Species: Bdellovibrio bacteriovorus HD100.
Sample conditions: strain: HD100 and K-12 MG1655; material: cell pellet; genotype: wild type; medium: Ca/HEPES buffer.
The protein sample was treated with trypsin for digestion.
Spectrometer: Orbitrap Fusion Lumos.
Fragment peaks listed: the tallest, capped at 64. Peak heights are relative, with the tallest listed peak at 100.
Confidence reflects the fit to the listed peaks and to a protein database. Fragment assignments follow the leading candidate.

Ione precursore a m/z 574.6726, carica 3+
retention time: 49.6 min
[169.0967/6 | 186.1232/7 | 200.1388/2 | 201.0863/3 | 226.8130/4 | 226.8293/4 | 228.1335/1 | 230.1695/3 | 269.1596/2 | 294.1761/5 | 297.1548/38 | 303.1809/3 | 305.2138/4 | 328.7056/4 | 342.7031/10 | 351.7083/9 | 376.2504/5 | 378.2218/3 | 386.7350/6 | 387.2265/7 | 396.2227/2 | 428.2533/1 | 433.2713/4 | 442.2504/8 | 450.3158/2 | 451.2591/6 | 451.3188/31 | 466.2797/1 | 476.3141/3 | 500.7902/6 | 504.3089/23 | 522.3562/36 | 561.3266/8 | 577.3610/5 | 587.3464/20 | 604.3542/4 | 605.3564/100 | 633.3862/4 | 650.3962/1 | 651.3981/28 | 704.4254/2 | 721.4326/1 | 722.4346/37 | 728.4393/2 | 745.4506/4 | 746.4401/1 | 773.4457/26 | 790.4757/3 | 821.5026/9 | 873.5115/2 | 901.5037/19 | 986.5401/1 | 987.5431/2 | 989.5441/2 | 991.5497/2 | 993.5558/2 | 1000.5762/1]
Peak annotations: int(PA) = 169.0967 | int(QV-28) = 200.1388 | int(AE) = 201.0863 | int(QV) = 228.1335 | int(PAQ) = 297.1548 | intact tag = 305.2138 | b1 = 376.2504 | int(PAQV) = 396.2227 | b2 = 433.2713 | y1 = 451.3188 | y6-18^2 = 466.2797 | a3 = 476.3141 | b3 = 504.3089 | y2 = 522.3562 | a4 = 577.3610 | b4-18 = 587.3464 | b4 = 605.3564 | y3-18 = 633.3862 | y3 = 651.3981 | y4-18 = 704.4254 | y4 = 722.4346 | a6 = 745.4506 | b6 = 773.4457 | y5 = 821.5026 | a7 = 873.5115 | b7 = 901.5037 | b8 = 1000.5762
Sequence: [TMTpro]-AGATPAQVAEAK[TMTpro]
Confidence: 0.99
Not ruled out: none found
Modified residues: a TMTpro tag on the N-terminus and a TMTpro tag on K12; Chemical formula: C63[13C]14H130N16[15N]4O23; Calculated monoisotopic mass: 1720.9969 Da; Precursor mass error: -0.5 ppm; Protein match: peptidylprolyl isomerase (ppiD, Q6MRQ5); Location: 134-145; Order not fixed by the main ion series: P5-A6